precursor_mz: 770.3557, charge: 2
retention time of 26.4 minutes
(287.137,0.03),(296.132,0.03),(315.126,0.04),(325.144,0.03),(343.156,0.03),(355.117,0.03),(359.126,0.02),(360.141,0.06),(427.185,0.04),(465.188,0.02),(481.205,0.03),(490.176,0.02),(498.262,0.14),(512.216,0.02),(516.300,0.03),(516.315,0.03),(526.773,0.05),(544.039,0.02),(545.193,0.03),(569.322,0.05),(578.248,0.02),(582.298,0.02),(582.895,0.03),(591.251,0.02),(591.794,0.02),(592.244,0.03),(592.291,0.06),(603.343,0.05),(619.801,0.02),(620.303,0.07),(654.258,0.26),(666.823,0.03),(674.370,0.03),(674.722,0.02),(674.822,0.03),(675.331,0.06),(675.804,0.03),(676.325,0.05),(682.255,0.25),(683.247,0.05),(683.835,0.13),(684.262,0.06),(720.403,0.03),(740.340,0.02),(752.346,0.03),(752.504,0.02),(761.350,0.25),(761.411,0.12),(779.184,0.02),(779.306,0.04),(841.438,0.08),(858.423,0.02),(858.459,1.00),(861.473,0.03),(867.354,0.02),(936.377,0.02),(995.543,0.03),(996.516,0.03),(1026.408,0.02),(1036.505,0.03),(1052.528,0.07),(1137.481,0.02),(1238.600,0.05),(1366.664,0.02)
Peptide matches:
1. (ac)-MQGEGHPSASLIDR | firm, 99%
Modifications: acetylation on the N-terminus
Elemental formula: C63H102N20O23S
Calculated mass: 1538.7147 Da
Share of listed intensity explained: 71%
Cleavages seen: 10 of 13
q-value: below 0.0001
Observed mass: 1538.697 Da
Peak annotations:
516.315  y4
603.343  y5
674.370  y6
761.411  y7
858.459  y8
995.543  y9
498.262  y9++
1052.528  y10
526.773  y10++
1238.600  y12
619.801  y12++
1366.664  y13
683.835  y13++
545.193  b5
682.255  b6
779.306  b7
1137.481  b11
841.438  y8-NH3
582.298  y11-H2O++
674.822  y13-H2O++
675.331  y13-NH3++
654.258  a6
761.350  p-H2O++
315.126  internal QGE
343.156  internal PSAS
569.322  internal PSASLI

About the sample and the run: Conditions of this sample: organism: Macaca fascicularis; material: sperm. Peptides were produced with trypsin as the protease. Measured on timsTOF Pro.